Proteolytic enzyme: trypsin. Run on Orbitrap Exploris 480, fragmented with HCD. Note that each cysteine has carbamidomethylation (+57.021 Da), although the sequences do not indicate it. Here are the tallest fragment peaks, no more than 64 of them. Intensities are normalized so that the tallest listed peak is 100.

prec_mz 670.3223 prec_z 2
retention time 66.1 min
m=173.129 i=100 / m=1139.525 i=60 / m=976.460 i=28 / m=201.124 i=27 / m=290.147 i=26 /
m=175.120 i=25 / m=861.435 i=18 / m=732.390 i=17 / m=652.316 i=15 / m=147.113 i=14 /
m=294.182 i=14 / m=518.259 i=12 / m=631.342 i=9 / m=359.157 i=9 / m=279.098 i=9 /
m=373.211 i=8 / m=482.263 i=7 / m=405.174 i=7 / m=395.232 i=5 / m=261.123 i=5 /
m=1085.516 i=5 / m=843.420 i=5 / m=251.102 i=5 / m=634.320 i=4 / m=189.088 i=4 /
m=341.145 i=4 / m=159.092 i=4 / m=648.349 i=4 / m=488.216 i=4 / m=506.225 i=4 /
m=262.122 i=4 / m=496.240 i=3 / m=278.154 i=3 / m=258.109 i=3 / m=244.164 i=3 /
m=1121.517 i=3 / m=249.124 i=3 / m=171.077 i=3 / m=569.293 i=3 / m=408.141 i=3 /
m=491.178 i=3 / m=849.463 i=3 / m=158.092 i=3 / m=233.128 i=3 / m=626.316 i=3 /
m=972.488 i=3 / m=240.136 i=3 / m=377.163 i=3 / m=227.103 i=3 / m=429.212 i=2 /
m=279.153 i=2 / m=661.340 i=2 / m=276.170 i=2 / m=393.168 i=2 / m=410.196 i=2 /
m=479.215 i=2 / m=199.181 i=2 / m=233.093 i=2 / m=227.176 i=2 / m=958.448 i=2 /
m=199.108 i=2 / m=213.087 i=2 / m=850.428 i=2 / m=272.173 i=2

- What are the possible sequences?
  TVYDETIIDDR (prob. 99%)

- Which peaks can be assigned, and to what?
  [(175.12, "y(1)"), (290.15, "y(2)"), (405.17, "y(3)"), (518.26, "y(4)"), (631.34, "y(5)"), (732.39, "y(6)"), (861.44, "y(7)"), (976.46, "y(8)"), (1139.53, "y(9)"), (201.12, "b(2)"), (479.22, "b(4)"), (158.09, "y(1)-NH3"), (843.42, "y(7)-H2O"), (958.45, "y(8)-H2O"), (1121.52, "y(9)-H2O"), (173.13, "a(2)"), (199.18, "int(II-CO)"), (227.18, "int(II)"), (251.10, "int(YD-CO)"), (279.10, "int(YD)"), (408.14, "int(YDE)")]

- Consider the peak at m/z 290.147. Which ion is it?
  What appears at m/z 290.147 is y(2), namely the last 2 residues (DR), charge 1+.

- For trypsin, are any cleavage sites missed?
  None were missed.

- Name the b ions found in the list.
  b2 and b4.

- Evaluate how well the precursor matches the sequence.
  By calculation the m/z is 670.3224, which means an error of -0.2 ppm.